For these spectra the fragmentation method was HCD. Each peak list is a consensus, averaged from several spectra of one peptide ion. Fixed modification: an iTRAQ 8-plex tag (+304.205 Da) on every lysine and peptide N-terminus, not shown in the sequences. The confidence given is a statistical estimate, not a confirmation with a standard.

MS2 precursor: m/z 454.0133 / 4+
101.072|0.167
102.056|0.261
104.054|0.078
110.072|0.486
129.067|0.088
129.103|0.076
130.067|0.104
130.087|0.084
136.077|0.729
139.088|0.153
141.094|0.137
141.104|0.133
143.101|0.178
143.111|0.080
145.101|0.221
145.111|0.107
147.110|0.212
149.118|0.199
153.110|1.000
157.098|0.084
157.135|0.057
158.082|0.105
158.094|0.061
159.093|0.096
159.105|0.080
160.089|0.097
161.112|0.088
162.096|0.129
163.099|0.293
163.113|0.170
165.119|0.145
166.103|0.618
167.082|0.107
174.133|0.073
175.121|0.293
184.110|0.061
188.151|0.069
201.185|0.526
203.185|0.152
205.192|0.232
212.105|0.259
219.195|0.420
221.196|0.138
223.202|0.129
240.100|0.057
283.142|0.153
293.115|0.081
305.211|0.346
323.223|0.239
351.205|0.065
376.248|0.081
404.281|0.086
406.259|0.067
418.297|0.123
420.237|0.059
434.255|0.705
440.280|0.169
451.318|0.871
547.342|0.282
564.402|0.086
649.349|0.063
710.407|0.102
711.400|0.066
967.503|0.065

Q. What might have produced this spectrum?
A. EIYEQPNAIK (0.99)

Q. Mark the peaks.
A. 451.32 is y1; 136.08 is Y immonium; 434.26 is b1; 305.21 is whole tag; 547.34 is b2; 102.06 is E immonium; 101.07 is Q immonium; 283.14 is internal PNA; 710.41 is b3; 564.40 is y2; 406.26 is a1; 711.40 is b3 isotope; 967.50 is b5

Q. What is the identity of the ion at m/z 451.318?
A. Ion y1 is the peak at m/z 451.318: the last residue (K), charge 1+.

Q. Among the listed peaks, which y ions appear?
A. y1 and y2.

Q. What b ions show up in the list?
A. b1, b2, b3 and b5.